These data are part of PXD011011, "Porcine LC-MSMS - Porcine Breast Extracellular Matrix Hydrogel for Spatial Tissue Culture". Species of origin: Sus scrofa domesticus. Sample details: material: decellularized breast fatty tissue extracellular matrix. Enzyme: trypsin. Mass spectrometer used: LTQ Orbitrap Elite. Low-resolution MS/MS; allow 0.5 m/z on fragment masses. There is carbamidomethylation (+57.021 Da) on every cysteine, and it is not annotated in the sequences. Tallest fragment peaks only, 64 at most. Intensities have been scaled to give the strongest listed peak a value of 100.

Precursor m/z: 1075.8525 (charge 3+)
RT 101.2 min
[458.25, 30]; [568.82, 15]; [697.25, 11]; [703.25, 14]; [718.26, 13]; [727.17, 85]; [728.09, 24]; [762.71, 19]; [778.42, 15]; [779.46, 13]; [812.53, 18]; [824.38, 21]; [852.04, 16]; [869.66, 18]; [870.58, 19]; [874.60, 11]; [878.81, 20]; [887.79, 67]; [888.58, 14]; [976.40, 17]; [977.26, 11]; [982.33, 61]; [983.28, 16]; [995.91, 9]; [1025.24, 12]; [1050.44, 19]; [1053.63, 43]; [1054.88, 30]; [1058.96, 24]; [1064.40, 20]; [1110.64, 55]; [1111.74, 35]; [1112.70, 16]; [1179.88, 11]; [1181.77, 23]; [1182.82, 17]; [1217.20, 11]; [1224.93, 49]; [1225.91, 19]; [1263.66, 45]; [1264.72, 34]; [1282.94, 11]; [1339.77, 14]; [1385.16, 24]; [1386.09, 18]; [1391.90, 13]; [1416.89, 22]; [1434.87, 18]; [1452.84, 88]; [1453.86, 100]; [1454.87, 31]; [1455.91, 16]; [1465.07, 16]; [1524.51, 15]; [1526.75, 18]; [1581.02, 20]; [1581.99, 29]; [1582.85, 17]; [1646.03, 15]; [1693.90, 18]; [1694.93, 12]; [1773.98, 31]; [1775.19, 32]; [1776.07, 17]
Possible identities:
  GPSGPP[+15.9949]GPDGNKGEP[+15.9949]GVLGAP[+15.9949]GTAGPSGPSGLPGER | 0.30
Ion assignments:
[458.25, 30] y4; [568.82, 15] ?; [697.25, 11] ?; [703.25, 14] ?; [718.26, 13] ?; [727.17, 85] y16^2; [728.09, 24] ?; [762.71, 19] y17^2; [778.42, 15] b9; [779.46, 13] ?; [812.53, 18] y8; [824.38, 21] ?; [852.04, 16] b19^2; [869.66, 18] y9; [870.58, 19] ?; [874.60, 11] ?; [878.81, 20] ?; [887.79, 67] b20^2 or y29^3; [888.58, 14] ?; [976.40, 17] ?; [977.26, 11] ?; [982.33, 61] y22^2; [983.28, 16] ?; [995.91, 9] y33^3; [1025.24, 12] ?; [1050.44, 19] ?; [1053.63, 43] y11; [1054.88, 30] ?; [1058.96, 24] b24^2; [1064.40, 20] ?; [1110.64, 55] y12; [1111.74, 35] y12 isotope; [1112.70, 16] ?; [1179.88, 11] ?; [1181.77, 23] y13; [1182.82, 17] y13 isotope; [1217.20, 11] ?; [1224.93, 49] y27^2; [1225.91, 19] ?; [1263.66, 45] b14; [1264.72, 34] b14 isotope; [1282.94, 11] ?; [1339.77, 14] y15; [1385.16, 24] ?; [1386.09, 18] ?; [1391.90, 13] ?; [1416.89, 22] ?; [1434.87, 18] y16-H2O; [1452.84, 88] y16; [1453.86, 100] ?; [1454.87, 31] ?; [1455.91, 16] ?; [1465.07, 16] ?; [1524.51, 15] ?; [1526.75, 18] ?; [1581.02, 20] ?; [1581.99, 29] ?; [1582.85, 17] ?; [1646.03, 15] ?; [1693.90, 18] y19; [1694.93, 12] y19 isotope; [1773.98, 31] b20; [1775.19, 32] ?; [1776.07, 17] ?